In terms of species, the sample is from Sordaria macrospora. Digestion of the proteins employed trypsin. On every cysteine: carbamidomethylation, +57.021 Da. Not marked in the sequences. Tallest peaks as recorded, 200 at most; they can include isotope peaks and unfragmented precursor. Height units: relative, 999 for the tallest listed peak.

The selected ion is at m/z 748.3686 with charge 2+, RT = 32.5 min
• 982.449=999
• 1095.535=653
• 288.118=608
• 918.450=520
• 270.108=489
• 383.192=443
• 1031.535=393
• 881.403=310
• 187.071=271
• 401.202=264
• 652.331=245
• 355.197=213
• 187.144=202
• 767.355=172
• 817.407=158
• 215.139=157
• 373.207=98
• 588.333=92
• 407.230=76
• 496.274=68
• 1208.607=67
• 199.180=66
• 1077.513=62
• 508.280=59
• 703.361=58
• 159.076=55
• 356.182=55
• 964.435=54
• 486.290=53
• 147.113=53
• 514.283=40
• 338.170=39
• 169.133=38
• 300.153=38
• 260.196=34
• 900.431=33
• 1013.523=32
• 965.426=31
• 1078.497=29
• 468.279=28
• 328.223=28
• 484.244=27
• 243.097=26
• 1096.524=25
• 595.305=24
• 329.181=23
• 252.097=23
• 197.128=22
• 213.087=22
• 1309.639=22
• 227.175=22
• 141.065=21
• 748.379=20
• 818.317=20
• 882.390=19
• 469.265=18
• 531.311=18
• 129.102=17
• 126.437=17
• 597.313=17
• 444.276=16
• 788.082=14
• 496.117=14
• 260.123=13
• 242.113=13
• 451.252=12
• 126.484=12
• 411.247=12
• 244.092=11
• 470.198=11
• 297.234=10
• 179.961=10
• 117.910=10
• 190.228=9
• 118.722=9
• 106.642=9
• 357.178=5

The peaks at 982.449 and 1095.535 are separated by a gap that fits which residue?
Spacing 113.086 -> leucine or isoleucine (L/I), residue mass 113.084.

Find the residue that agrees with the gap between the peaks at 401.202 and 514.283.
The difference is 113.081, which corresponds to leucine or isoleucine (L/I), residue mass 113.084.

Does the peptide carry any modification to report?
Yes, it bears oxidation on M12.

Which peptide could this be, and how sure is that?
1. GETIITNDGSTM[+15.9949]LK: 99%

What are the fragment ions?
y(1)-H2O+: 129.102
y(1)+: 147.113
a(2)+: 159.076
b(2)+: 187.071
int. TI-CO: 187.144
int. TI-H2O: 197.128
int. II-CO: 199.180
int. TI: 215.139
int. II: 227.175
a(3)+: 260.123
y(2)+: 260.196
b(3)-H2O+: 270.108
b(3)+: 288.118
int. TII: 328.223
int. ITN: 329.181
a(4)+: 373.207
b(4)-H2O+: 383.192
b(4)+: 401.202
y(3)+: 407.230
a(5)+: 486.290
b(5)-H2O+: 496.274
y(4)+: 508.280
b(5)+: 514.283
y(5)-CH4SO+: 531.311
y(6)-CH4SO+: 588.333
y(5)+: 595.305
y(6)+: 652.331
y(7)-CH4SO+: 703.361
y(7)+: 767.355
y(8)-CH4SO+: 817.407
y(8)+: 881.403
y(9)-CH4SO+: 918.450
y(9)-H2O+: 964.435
y(9)-NH3+: 965.426
y(9)+: 982.449
y(10)-CH4SO+: 1031.535
y(10)-H2O+: 1077.513
y(10)-NH3+: 1078.497
y(10)+: 1095.535
y(11)+: 1208.607

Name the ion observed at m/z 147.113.
m/z 147.113 is labelled y(1)+, which refers to the last residue (K), charge 1+.

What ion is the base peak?
m/z 982.449 = y(9)+; the last 9 residues (TNDGSTMLK), charge 1+.

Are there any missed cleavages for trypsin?
No, none.

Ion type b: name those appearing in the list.
b2, b3, b4 and b5.